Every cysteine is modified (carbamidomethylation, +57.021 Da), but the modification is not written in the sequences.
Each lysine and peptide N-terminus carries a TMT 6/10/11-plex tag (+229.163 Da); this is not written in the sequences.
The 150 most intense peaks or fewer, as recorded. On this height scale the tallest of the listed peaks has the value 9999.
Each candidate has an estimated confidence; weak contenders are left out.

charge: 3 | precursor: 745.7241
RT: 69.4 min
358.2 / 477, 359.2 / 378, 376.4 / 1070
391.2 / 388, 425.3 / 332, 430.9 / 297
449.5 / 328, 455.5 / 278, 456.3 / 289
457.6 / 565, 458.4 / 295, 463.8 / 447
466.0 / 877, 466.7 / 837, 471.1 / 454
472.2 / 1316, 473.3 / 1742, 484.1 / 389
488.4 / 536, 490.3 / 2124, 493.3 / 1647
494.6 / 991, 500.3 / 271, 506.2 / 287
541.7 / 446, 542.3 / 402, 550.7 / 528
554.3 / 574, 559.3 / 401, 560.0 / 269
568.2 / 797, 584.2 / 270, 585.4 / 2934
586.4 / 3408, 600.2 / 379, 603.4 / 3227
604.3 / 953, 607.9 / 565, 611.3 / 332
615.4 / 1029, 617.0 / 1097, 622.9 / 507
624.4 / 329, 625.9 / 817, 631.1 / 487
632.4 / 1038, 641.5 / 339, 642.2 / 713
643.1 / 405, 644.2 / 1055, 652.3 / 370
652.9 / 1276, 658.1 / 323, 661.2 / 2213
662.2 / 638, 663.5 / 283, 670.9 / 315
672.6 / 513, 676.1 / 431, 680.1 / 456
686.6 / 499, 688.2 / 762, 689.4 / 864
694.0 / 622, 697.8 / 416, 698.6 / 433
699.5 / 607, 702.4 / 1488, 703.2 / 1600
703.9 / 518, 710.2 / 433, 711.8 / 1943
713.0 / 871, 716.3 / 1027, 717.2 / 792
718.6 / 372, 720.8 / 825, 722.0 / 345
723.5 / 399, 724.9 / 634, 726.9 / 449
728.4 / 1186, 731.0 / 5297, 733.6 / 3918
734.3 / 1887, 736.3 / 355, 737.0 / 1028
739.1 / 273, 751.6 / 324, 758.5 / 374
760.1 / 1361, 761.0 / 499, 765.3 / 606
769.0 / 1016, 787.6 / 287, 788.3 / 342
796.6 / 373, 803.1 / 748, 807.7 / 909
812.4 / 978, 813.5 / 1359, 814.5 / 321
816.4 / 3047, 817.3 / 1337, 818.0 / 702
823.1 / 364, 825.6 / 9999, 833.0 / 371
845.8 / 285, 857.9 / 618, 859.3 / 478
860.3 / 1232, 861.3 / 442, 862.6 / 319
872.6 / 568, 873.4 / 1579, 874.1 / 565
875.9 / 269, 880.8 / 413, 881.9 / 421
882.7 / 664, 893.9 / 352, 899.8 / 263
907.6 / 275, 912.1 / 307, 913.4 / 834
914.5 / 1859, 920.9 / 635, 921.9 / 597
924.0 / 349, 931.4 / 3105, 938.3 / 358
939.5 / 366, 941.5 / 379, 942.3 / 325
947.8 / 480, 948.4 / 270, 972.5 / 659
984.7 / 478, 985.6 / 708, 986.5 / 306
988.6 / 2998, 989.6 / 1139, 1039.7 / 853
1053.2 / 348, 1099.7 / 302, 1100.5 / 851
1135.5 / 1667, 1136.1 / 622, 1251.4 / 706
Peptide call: unassigned

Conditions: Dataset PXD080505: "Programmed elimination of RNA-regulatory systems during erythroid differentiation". Species in the dataset: Homo sapiens and Mus musculus. Conditions of this sample: material: sorted blood reticulocytes; method: TMT multiplexed, SPS-MS3 with FAIMS; fraction: BPRP fraction 09. Cleaved with trypsin. The spectra were recorded with CID fragmentation. Low-resolution MS/MS; allow 0.5 m/z on fragment masses.